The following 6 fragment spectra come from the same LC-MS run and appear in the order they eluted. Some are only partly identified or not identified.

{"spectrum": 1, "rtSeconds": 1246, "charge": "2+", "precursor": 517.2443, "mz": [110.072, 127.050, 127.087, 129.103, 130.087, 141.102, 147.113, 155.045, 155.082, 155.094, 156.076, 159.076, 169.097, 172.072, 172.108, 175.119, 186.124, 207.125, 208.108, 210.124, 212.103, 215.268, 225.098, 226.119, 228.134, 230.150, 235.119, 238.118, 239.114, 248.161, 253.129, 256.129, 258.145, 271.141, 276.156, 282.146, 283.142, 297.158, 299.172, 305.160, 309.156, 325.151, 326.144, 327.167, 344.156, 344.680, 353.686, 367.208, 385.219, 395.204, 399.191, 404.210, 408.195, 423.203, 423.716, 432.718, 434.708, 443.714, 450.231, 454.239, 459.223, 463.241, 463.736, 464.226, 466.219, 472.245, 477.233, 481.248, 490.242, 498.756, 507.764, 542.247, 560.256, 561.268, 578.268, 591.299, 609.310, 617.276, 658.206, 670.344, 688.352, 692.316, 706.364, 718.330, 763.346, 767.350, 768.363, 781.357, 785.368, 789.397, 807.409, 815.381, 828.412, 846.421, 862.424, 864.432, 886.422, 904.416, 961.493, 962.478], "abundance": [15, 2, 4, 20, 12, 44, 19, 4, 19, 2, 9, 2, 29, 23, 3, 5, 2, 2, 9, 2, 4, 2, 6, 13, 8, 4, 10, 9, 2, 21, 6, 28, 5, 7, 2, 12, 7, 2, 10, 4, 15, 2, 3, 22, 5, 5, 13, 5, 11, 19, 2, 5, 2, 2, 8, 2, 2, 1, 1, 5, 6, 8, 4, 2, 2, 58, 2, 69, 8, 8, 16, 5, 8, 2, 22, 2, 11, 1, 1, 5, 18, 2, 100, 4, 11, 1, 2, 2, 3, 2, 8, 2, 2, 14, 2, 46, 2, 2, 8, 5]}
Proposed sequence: GNVANPHTSH
Match confidence: medium
Annotation:
* 110.072 = imm. H
* 155.045 = b2-NH3
* 156.076 = y1
* 172.072 = b2
* 225.098 = y2-H2O
* 253.129 = b3-H2O
* 271.141 = b3
* 325.151 = b4-NH3
* 326.144 = y3-H2O
* 344.156 = y3
* 423.203 = y8-NH3 2+
* 560.256 = y5-H2O
* 578.268 = y5
* 692.316 = y6
* 763.346 = y7
* 862.424 = y8

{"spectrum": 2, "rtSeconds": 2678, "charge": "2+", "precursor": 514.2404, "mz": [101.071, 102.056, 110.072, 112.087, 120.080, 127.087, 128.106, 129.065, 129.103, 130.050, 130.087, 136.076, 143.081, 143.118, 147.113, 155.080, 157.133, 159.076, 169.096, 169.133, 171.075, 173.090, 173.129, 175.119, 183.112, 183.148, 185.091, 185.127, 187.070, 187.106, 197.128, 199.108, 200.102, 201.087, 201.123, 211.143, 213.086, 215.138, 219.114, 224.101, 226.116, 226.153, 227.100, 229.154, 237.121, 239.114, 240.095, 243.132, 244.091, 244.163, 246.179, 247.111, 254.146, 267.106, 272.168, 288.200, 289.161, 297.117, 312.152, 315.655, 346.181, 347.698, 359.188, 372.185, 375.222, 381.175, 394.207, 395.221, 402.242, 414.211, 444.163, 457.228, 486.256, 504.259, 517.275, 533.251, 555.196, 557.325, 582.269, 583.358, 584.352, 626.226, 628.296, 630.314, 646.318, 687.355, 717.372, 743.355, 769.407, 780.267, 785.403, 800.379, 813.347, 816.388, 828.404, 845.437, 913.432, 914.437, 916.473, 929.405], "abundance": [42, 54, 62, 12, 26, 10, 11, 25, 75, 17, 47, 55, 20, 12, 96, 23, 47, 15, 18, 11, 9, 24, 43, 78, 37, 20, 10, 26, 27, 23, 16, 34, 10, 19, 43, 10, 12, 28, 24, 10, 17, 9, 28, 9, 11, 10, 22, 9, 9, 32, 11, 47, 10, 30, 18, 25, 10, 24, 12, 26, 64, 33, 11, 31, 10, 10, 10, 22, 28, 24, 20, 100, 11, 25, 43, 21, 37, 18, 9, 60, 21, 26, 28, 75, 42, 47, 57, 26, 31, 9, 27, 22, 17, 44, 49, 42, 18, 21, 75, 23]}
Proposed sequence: EHC(+57.02)QALNR
Match confidence: very low
Annotation:
* 101.071 = imm. Q
* 102.056 = a1
* 110.072 = imm. H
* 112.087 = imm. R-NH3
* 175.119 = y1
* 239.114 = a2
* 267.106 = b2
* 289.161 = y2
* 402.242 = y3
* 555.196 = b4
* 626.226 = b5

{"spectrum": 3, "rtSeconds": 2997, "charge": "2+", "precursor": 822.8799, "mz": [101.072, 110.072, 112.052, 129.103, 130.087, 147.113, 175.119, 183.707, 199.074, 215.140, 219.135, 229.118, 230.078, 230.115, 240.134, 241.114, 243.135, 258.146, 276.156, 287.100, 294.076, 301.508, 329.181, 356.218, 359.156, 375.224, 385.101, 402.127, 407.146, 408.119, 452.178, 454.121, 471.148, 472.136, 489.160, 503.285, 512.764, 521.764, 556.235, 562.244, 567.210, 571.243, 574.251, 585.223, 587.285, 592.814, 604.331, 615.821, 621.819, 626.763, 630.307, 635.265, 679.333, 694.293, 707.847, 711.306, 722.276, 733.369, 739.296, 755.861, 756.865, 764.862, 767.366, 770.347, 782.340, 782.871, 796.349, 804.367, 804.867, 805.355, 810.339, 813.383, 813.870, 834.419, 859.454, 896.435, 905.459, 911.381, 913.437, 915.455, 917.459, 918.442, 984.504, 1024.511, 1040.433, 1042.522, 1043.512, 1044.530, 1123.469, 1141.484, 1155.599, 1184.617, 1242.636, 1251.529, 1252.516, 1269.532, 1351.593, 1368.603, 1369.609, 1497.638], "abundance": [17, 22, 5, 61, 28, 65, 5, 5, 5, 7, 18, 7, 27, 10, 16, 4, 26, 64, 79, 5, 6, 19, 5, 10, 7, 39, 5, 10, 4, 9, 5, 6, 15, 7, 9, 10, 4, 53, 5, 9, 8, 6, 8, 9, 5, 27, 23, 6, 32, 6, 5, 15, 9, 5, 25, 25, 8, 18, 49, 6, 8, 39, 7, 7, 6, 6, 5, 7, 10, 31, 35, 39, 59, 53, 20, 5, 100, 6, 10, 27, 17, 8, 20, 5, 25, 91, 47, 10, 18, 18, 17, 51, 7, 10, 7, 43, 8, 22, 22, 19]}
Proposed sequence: DNGDSLHATETQVEK via the M+1 peak
Match confidence: high
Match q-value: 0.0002
Annotation:
* 101.072 = imm. Q
* 110.072 = imm. H
* 129.103 = y1-H2O
* 130.087 = y1-NH3
* 147.113 = y1
* 229.118 = int(VE)
* 230.078 = b2
* 230.115 = int(TQ)
* 258.146 = y2-H2O
* 276.156 = y2
* 287.100 = b3
* 329.181 = int(TQV)
* 359.156 = int(ETQ)
* 375.224 = y3
* 385.101 = b4-NH3
* 402.127 = b4
* 471.148 = b5-H2O
* 472.136 = b5-NH3
* 489.160 = b5
* 503.285 = y4
* 512.764 = y9-H2O 2+
* 521.764 = y9 2+
* 562.244 = b11-H2O 2+
* 571.243 = b11 2+
* 585.223 = b6-NH3
* 604.331 = y5
* 621.819 = y11 2+
* 626.763 = b12-NH3 2+
* 635.265 = b12 2+
* 679.333 = y12 2+
* 707.847 = y13 2+
* 711.306 = a7
* 722.276 = b7-NH3
* 733.369 = y6
* 739.296 = b7
* 755.861 = y14-H2O 2+
* 764.862 = y14 2+
* 782.340 = a8
* 810.339 = b8
* 813.383 = prec-H2O 2+
* 813.870 = prec-NH3 2+
* 834.419 = y7
* 905.459 = y8
* 911.381 = b9
* 1024.511 = y9-H2O
* 1040.433 = b10
* 1042.522 = y9
* 1123.469 = b11-H2O
* 1141.484 = b11
* 1155.599 = y10
* 1242.636 = y11
* 1251.529 = b12-H2O
* 1252.516 = b12-NH3
* 1269.532 = b12
* 1351.593 = b13-NH3
* 1368.603 = b13
* 1369.609 = b13 iso1
* 1497.638 = b14

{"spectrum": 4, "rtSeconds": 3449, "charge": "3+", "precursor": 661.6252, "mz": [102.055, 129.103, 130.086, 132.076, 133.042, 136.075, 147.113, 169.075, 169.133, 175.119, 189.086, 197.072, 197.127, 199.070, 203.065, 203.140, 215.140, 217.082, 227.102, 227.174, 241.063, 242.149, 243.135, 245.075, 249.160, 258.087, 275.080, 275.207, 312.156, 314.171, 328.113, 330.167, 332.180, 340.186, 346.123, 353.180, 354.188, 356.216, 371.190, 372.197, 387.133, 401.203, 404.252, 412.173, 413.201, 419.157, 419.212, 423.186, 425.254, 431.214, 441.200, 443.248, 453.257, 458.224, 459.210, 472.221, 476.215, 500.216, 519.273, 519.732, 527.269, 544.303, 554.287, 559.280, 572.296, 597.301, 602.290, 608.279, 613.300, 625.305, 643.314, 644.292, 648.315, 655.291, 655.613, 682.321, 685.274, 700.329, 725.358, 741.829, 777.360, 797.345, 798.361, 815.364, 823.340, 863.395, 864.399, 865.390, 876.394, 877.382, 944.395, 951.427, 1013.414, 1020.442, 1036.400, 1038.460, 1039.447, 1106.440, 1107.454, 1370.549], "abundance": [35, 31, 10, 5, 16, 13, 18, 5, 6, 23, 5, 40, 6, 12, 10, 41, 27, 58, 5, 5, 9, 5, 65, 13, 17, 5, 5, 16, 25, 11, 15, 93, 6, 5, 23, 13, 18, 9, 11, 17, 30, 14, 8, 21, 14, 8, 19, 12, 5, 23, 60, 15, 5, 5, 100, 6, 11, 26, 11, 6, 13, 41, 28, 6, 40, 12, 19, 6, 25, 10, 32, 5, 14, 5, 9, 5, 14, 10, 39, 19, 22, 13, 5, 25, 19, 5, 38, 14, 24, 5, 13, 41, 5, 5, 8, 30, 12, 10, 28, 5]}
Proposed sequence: C(+57.02)PEILSDESSSEEDEKK via the M+1 peak
Match confidence: high
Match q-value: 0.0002
Annotation:
* 102.055 = imm. E
* 129.103 = y1-H2O
* 130.086 = y1-NH3
* 133.042 = a1
* 147.113 = y1
* 258.087 = b2
* 275.207 = y2
* 328.113 = int(SEE-H2O)
* 340.186 = int(PEI)
* 346.123 = int(SEE)
* 356.216 = int(EIL)
* 387.133 = b3
* 404.252 = y3
* 443.248 = int(EILS)
* 472.221 = a4
* 476.215 = y8 2+
* 500.216 = b4
* 519.273 = y4
* 519.732 = y9 2+
* 613.300 = b5
* 648.315 = y5
* 655.291 = prec-H2O 3+
* 655.613 = prec-NH3 3+
* 682.321 = b6-H2O
* 685.274 = y12 2+
* 700.329 = b6
* 741.829 = y13 2+
* 777.360 = y6
* 797.345 = b7-H2O
* 798.361 = y14 2+
* 815.364 = b7
* 864.399 = y7
* 944.395 = b8
* 951.427 = y8
* 1013.414 = b9-H2O
* 1020.442 = y9-H2O
* 1038.460 = y9

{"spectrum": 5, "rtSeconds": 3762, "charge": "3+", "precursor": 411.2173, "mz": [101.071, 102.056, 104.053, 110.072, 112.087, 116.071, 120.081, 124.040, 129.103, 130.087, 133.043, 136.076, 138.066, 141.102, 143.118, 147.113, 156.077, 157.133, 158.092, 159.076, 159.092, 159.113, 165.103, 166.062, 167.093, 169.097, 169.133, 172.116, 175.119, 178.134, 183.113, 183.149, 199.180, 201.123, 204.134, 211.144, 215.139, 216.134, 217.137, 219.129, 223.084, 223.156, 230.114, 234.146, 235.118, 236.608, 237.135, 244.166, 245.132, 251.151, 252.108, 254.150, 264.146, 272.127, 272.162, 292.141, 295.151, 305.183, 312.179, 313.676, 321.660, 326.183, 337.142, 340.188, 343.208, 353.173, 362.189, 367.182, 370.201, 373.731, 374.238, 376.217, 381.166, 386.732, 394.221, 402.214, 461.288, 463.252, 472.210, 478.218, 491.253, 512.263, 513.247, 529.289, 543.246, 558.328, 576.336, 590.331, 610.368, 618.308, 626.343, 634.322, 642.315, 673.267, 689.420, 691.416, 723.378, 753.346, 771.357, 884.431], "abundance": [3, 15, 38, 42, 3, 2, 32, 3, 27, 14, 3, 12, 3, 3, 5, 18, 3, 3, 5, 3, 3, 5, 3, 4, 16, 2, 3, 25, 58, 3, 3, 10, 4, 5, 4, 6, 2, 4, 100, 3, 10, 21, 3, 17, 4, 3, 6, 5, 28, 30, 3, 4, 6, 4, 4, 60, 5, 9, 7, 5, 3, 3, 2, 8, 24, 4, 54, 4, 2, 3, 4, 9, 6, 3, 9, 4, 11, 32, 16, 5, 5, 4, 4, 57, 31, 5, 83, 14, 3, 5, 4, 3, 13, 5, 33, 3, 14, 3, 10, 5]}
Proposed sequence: HLPLEVAC(+57.02)HR
Match confidence: high
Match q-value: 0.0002
Annotation:
* 102.056 = imm. E
* 110.072 = imm. H
* 112.087 = imm. R-NH3
* 133.043 = imm. C(cam)
* 158.092 = y1-NH3
* 175.119 = y1
* 223.156 = a2
* 236.608 = y3 2+
* 251.151 = b2
* 272.127 = y4 2+
* 295.151 = y2-NH3
* 312.179 = y2
* 321.660 = y5 2+
* 340.188 = int(PLE)
* 461.288 = b4
* 472.210 = y3
* 491.253 = y8 2+
* 543.246 = y4
* 590.331 = b5
* 642.315 = y5
* 753.346 = y6-H2O
* 771.357 = y6

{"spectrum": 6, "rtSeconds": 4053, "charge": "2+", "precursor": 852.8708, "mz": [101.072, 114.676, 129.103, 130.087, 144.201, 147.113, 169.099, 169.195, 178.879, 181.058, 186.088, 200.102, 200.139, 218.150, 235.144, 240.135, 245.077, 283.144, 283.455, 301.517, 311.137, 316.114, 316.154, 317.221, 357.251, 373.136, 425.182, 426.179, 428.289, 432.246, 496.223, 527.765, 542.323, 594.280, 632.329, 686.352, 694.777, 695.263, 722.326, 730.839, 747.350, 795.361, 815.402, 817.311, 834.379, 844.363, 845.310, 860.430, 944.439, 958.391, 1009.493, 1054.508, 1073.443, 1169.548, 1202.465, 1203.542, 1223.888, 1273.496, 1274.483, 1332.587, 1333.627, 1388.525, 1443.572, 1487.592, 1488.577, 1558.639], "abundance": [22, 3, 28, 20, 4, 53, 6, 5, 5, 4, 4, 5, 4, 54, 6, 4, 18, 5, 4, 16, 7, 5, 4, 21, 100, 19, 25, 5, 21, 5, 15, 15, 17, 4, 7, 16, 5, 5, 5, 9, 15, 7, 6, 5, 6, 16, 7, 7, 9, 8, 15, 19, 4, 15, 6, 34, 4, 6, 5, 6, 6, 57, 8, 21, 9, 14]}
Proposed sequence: DEQYDH(+57.02)LDEADVAK
Match confidence: medium
Annotation:
* 101.072 = imm. Q
* 129.103 = y1-H2O
* 130.087 = y1-NH3
* 147.113 = y1
* 200.139 = y2-H2O
* 218.150 = y2
* 245.077 = b2
* 316.114 = int(DEA)
* 317.221 = y3
* 373.136 = b3
* 432.246 = y4
* 527.765 = y9 2+
* 632.329 = y6
* 694.777 = b11 2+
* 722.326 = y12-NH3 2+
* 730.839 = y12 2+
* 747.350 = y7
* 795.361 = y13 2+
* 817.311 = a6
* 844.363 = prec-NH3 2+
* 845.310 = b6
* 860.430 = y8
* 958.391 = b7
* 1054.508 = y9
* 1169.548 = y10
* 1202.465 = b9
* 1273.496 = b10
* 1332.587 = y11
* 1388.525 = b11
* 1487.592 = b12
* 1558.639 = b13

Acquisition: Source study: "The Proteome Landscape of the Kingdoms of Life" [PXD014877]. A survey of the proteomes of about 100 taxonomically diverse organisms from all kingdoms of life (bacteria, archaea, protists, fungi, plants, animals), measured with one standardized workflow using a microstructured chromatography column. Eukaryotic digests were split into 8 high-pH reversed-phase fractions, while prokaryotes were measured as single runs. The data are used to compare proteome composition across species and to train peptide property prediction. Sample details: organism: Gallus gallus; fraction: high-pH fraction 7. Enzyme: trypsin. Instrument: Q Exactive, HCD.